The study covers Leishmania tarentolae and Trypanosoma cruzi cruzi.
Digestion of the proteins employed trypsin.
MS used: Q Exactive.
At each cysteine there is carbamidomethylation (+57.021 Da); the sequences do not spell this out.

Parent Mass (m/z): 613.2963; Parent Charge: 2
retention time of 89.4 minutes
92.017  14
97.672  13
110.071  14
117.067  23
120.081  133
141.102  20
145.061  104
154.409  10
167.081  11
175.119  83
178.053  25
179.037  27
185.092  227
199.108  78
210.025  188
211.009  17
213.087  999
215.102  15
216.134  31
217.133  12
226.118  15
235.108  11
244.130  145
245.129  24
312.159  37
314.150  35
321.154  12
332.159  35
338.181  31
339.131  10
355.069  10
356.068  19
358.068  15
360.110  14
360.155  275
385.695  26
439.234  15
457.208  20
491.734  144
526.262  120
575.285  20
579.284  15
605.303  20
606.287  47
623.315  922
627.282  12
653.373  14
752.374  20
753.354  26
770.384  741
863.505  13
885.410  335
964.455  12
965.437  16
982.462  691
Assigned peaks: a2 117.07 | imm. F 120.08 | b2 145.06 | PS-18 internal 167.08 | y1 175.12 | PS internal 185.09 | PD internal 213.09 | a3 216.13 | FP-28 internal 217.13 | b3-18 226.12 | b3 244.13 | FP internal 245.13 | y5(2+) 312.16 | FPS-18 internal 314.15 | y2-17 321.15 | FPS internal 332.16 | y2 338.18 | PDF internal 360.16 | y6(2+) 385.70 | y3 439.23 | PDFP internal 457.21 | y8(2+) 491.73 | y4 526.26 | y5-18 605.30 | y5-17 606.29 | y5 623.32 | y6-18 752.37 | y6-17 753.35 | y6 770.38 | y7 885.41 | y8-18 964.46 | y8-17 965.44 | y8 982.46
Peptide matches:
1. SGVPDFPSTYR (99%)
Elemental formula: C55H80N14O18; Calculated mass: 1224.5775 Da; Matched intensity: 90%; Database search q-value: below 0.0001; Source protein: Uncharacterized protein (LtaPh_2005600, A0A640KEI6); Residues: 401-411; Organism: Leishmania tarentolae